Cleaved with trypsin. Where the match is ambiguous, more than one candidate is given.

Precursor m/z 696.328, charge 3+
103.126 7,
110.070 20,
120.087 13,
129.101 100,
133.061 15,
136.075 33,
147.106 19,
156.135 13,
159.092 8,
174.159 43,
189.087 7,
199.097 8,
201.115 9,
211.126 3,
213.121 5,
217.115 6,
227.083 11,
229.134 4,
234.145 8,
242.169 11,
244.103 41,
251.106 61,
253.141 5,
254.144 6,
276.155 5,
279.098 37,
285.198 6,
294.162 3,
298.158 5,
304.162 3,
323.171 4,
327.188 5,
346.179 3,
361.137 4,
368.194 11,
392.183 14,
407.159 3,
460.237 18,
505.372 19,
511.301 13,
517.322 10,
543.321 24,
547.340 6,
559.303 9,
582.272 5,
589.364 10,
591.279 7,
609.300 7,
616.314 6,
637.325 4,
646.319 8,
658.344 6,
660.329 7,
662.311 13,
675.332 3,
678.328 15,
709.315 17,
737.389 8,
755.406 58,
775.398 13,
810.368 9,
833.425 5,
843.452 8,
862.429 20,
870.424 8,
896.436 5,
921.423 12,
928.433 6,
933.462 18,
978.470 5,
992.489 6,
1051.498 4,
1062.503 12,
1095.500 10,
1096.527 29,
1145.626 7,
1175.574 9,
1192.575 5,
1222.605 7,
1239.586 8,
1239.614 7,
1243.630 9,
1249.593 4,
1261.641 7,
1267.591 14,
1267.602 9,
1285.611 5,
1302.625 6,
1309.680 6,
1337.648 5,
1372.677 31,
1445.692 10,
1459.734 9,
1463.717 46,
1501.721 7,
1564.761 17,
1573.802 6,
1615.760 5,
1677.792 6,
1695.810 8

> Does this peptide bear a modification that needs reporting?
None.

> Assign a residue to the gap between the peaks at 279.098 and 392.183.
Observed difference: 113.085. Matching residue: leucine or isoleucine (L/I). Residue mass: 113.084.

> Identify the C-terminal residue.
It is lysine (K).

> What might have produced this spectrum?
DYIMTPVGNPEDPDGPNKK
Conf.: 0.99

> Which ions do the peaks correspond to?
129.101 y1-18 | 251.106 a2 | 755.406 y7 | 1463.717 y14 | 279.098 b2 | 136.075 imm Y | 1096.527 y10 | 543.321 y5 | 1564.761 y15 | 1267.591 y12 | 392.183 b3 | 368.194 int(PVGN) | 1445.692 y14-18 | 1695.810 y16 | 737.389 y7-18 | 870.424 y8 | 609.300 int(PDGPNK) | 1677.792 y16-18 | 658.344 y6 | 1192.575 y11-18 | 896.436 y17-17^2 | 1249.593 y12-18 | 675.332 y13-17^2 | 346.179 int(IMT)

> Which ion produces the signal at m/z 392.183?
The signal at m/z 392.183 is annotated b3: the first 3 residues (DYI), charge 1+.

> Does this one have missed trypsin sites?
1 left uncut: after K18.